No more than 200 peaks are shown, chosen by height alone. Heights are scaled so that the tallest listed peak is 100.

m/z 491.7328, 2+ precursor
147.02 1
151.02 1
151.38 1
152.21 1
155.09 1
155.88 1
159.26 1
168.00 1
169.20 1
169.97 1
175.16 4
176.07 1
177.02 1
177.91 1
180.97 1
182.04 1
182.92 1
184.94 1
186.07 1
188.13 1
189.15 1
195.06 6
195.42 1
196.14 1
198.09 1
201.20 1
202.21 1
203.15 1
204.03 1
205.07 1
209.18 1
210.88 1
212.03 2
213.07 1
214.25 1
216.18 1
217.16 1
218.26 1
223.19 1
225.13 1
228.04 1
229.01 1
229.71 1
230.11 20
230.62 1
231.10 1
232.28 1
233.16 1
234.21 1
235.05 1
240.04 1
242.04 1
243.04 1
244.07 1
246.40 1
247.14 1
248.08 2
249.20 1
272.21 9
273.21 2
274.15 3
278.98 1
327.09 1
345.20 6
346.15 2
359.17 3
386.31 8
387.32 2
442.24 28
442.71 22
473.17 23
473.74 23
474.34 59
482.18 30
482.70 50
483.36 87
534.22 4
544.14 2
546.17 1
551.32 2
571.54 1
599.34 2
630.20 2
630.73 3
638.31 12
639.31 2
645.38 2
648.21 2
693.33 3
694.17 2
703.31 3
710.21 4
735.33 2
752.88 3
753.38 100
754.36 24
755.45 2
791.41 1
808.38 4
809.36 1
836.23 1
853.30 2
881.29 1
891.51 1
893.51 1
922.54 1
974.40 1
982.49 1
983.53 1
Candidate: TQDSNYVR - 99%
Molecular formula: C40H63N13O16 | Calculated monoisotopic mass: 981.4516 Da | Precursor mass error: -0.5 ppm | Bond coverage: 4 of 7 | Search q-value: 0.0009 | Precursor neutral mass: 981.451 Da | Order taken from the database: T1-Q2, S4-Y6
Peaks accounted for:
175.16	y1
212.03	b2-H2O
230.11	b2
274.15	y2
345.20	b3
482.70	p-H2O++
534.22	y4-NH3
638.31	y5
639.31	y5 isotope
735.33	y6-H2O
753.38	y6
754.36	y6 isotope
808.38	b7
809.36	b7 isotope

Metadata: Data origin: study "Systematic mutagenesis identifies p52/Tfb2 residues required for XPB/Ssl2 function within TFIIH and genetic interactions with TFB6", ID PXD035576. Species sampled: Saccharomyces cerevisiae. Sample details: material: Rad3-protein A immunoprecipitate (TFIIH) from whole-cell extract; medium: CSM minus leucine; extract: IgG pull-down, TEV elution, trypsin digest. Peptides were generated by digestion with trypsin. MS instrument: Orbitrap Eclipse. Low-resolution MS/MS; allow 0.5 m/z on fragment masses.